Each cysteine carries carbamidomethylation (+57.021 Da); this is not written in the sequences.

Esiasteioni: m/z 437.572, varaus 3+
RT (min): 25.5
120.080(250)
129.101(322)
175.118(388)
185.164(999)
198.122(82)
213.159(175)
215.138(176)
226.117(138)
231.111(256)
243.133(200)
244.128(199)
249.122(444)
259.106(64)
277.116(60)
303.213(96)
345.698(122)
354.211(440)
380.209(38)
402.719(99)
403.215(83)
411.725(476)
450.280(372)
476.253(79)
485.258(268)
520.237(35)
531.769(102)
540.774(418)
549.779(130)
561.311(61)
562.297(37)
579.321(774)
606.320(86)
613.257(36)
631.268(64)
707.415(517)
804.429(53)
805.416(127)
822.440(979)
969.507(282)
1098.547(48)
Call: VIEFN(deam)KEFKR - very strong, 99%
Modified residues: deamidation on N5
Chemical formula: C61H95N15O17
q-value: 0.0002
Source protein: 30S ribosomal protein S1 (rpsA, A5FG81)
Position in protein: 526-535
Organism: Flavobacterium johnsoniae
Precursor neutral mass: 1309.694 Da
Residues the ladder does not order: none
Peak assignments:
120.080(250) immonium F
129.101(322) none
175.118(388) y1
185.164(999) a2
198.122(82) none
213.159(175) b2
215.138(176) internal IE-CO
226.117(138) none
231.111(256) none
243.133(200) internal IE
244.128(199) internal N(deam)K
249.122(444) internal EF-CO
259.106(64) internal EF-H2O
277.116(60) internal EF
303.213(96) y2
345.698(122) y5-NH3++
354.211(440) y5++
380.209(38) none
402.719(99) y6-H2O++
403.215(83) y6-NH3++
411.725(476) y6++
450.280(372) y3
476.253(79) y7-H2O++
485.258(268) y7++
520.237(35) internal EFN(deam)K
531.769(102) none
540.774(418) y8-H2O++
549.779(130) y8++
561.311(61) y4-H2O
562.297(37) y4-NH3
579.321(774) y4
606.320(86) y9++
613.257(36) none
631.268(64) none
707.415(517) y5
804.429(53) y6-H2O
805.416(127) y6-NH3
822.440(979) y6
969.507(282) y7
1098.547(48) y8

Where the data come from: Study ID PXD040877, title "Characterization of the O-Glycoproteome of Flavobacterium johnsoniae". Species of origin: Flavobacterium johnsoniae UW101. The sample: strain: UW101; material: soluble fraction; extract: SDS-PAGE gel bands, trypsin digest. Protein digestion was performed with trypsin. The spectra were recorded on Orbitrap Fusion Lumos.